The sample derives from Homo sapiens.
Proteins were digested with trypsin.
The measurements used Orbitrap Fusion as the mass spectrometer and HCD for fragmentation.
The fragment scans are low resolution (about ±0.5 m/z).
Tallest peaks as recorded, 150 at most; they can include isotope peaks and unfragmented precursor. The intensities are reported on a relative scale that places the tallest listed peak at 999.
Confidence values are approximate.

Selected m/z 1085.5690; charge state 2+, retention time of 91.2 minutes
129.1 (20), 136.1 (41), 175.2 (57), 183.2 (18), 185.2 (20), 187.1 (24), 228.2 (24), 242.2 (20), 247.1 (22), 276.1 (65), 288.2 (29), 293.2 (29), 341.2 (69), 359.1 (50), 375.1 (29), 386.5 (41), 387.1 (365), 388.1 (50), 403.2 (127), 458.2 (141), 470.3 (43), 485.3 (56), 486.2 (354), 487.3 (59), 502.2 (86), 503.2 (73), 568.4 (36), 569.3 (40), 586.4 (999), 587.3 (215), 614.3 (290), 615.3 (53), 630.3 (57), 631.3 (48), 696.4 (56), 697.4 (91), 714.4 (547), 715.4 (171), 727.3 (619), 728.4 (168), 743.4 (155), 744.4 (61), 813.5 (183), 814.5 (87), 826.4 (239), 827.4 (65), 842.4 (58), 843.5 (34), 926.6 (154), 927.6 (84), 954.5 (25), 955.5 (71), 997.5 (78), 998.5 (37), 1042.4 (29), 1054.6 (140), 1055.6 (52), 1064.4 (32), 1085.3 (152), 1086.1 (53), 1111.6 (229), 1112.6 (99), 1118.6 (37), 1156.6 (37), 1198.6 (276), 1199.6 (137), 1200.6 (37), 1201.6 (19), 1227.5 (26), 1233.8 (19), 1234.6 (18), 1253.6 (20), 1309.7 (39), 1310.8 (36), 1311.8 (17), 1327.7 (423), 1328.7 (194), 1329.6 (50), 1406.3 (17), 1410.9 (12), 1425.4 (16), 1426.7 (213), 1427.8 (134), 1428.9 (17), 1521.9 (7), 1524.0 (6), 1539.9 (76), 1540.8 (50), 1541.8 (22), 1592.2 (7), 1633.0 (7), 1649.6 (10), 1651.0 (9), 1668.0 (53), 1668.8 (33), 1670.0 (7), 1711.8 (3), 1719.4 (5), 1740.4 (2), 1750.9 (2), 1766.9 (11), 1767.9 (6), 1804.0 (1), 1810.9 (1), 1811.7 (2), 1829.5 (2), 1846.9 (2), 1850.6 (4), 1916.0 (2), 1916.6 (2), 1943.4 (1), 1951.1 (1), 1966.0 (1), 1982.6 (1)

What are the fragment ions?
[(175.2, "y1"), (288.2, "y2"), (387.1, "y3"), (502.2, "y4"), (1156.6, "y10"), (1227.5, "y11"), (1539.9, "y14"), (1668.0, "y15"), (955.5, "y17++"), (1426.7, "b13"), (727.3, "y6-NH3"), (614.3, "y11++ or b5-NH3"), (388.1, "y3 13C"), (728.4, "y6-NH3 13C"), (1427.8, "b13 13C"), (1540.8, "y14 13C")]

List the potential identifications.
[Acetyl]-M[Oxidation]ALEQALQAARQGELDVLR, 99%

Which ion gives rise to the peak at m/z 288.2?
m/z 288.2 represents y2, namely the last 2 residues (LR), charge 1+.

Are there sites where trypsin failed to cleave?
Missed cleavages: 1; C-terminal to R11.